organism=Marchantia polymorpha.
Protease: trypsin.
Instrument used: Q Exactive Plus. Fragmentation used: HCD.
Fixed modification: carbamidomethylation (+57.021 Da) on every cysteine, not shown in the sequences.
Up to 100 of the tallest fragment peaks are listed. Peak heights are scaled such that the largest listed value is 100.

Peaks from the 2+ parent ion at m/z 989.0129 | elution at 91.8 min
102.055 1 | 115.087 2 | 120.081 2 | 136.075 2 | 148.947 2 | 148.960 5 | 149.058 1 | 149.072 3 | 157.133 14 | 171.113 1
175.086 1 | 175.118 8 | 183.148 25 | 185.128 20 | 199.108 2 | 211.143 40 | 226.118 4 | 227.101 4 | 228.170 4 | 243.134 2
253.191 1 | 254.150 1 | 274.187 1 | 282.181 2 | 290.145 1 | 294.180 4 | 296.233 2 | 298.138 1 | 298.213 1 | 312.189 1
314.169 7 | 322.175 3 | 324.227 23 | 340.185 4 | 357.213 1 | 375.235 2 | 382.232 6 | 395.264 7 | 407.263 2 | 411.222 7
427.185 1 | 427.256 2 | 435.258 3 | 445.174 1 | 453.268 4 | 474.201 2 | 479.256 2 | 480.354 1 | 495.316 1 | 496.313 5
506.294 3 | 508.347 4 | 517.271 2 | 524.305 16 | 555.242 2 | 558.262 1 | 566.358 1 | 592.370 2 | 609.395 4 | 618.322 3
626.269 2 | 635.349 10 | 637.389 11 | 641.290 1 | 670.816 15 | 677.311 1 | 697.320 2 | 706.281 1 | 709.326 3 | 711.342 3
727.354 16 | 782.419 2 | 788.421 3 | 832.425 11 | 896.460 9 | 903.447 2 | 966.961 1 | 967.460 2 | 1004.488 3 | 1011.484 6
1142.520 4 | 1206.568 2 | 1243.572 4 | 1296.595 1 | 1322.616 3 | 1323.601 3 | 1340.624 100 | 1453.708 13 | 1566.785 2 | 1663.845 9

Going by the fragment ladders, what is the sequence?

Precursor: m/z 989.0129; charge: 2+; neutral mass: 1976.011 Da.

y ladder from the C-terminus, baseline water + proton = 19.018:
y1 175.118: +156.100 = R
y2 274.187: +99.069 = V
y3 375.235: +101.048 = T
y5 635.349: +260.114 = a gap, perhaps L/I + M(+15.99), or P + Y
y6 782.419: +147.070 = F
y7 896.460: +114.041 = N
y8 1011.484: +115.024 = D
y9 1142.520: +131.036 = M
y10 1243.572: +101.052 = T
y11 1340.624: +97.052 = P
y12 1453.708: +113.084 = L/I
y13 1566.785: +113.077 = L/I
y14 1663.845: +97.060 = P
Gap from the last y ion to MH+: 313.17 = a stretch that the mass alone does not identify

The b-ion series, read from the N-terminus, with a start of 1.007 (one proton):
b2 185.128: +184.121 = a gap, perhaps A + L/I
b3 314.169: +129.041 = E
b4 411.222: +97.053 = P
b5 524.305: +113.083 = L/I
b6 637.389: +113.084 = L/I

Sequence with mass gaps: [gap 184.121]EPLLPTMDNF[gap 260.114]TVR. I and L are not distinguished.

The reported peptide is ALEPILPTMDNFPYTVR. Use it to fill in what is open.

The gap of 184.121 is AL, calculated 184.121.
The gap of 260.114 is PY, calculated 260.116.
The peptide's calculated mass is 1976.008 Da.

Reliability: 0.99
Explained peaks:
102.055: immonium E
120.081: immonium F
136.075: immonium Y
157.133: a2
171.113: int. PT-CO
175.118: y1
183.148: int. PI-CO
185.128: b2
199.108: int. PT
211.143: int. PI
227.101: int. EP
243.134: int. LE
274.187: y2
294.180: int. LPT-H2O
312.189: int. LPT
314.169: b3
322.175: int. LEP-H2O
324.227: int. PIL
340.185: int. LEP
375.235: y3
411.222: b4
445.174: int. PTMD
453.268: int. LEPI
496.313: a5
506.294: b5-H2O
524.305: b5
609.395: a6
618.322: y5-NH3
635.349: y5
637.389: b6
670.816: y11^2+
706.281: int. PTMDNF
727.354: y12^2+
782.419: y6
832.425: y14^2+
896.460: y7
1011.484: y8
1142.520: y9
1243.572: y10
1322.616: y11-H2O
1323.601: y11-NH3
1340.624: y11
1453.708: y12
1566.785: y13
1663.845: y14